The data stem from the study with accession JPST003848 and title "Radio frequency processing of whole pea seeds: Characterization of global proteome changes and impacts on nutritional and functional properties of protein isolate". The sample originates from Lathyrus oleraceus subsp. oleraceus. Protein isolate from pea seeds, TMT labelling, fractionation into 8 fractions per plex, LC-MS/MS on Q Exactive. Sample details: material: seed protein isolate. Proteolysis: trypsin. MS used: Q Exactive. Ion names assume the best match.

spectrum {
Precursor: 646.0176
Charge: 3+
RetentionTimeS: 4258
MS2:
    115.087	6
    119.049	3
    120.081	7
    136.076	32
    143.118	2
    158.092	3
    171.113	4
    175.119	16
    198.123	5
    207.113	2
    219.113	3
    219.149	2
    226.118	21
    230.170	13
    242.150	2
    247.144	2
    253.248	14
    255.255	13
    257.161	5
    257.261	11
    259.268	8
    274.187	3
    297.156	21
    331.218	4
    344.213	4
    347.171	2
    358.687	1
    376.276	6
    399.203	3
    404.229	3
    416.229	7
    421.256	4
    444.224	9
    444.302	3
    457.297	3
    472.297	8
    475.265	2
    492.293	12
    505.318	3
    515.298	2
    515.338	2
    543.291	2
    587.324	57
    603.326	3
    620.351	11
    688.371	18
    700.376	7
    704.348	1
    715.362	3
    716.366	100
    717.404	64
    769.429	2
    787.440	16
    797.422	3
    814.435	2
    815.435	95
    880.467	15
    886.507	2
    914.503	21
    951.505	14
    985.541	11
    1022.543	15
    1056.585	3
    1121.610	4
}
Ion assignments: y1+ at 175.119 | y2+ at 274.187 | y3+ at 421.256 | y4+ at 492.293 | y5+ at 620.351 | y6+ at 717.404 | y7+ at 880.467 | y8+ at 951.505 | y9+ at 1022.543 | y10+ at 1121.610 | b2+ at 472.297 | b3+ at 587.324 | b4+ at 716.366 | b5+ at 815.435 | b6+ at 914.503 | b7+ at 985.541 | b8+ at 1056.585 | y1-NH3+ at 158.092 | y2-NH3+ at 257.161 | y3-NH3+ at 404.229 | y4-NH3+ at 475.265 | y5-NH3+ at 603.326 | y6-NH3+ at 700.376 | b5-H2O+ at 797.422 | a1+ at 331.218 | a2+ at 444.302 | a4+ at 688.371 | a5+ at 787.440 | a6+ at 886.507 | int VA-CO at 143.118 | int VA at 171.113 | int PQ-CO at 198.123 | int AF at 219.113 | int FV-CO at 219.149 | int PQ at 226.118 | int VAA at 242.150 | int FV at 247.144 | int PQA at 297.156 | int QAF at 347.171 | int PQAF at 444.224 | int PQAFV at 543.291 | immonium F at 120.081 | immonium Y at 136.076 | cleaved tag at 230.170
Candidate: (tmt)-ELDEVVAAYPQAFVR
Certainty: confident
Mods: a TMT 6/10/11-plex tag on the N-terminus; Chemical formula: C86[13C]4H139N20[15N]O26; Calculated monoisotopic mass: 1935.0305 Da; Intensity explained: 87%; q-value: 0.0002; Order taken from the database: E1-L2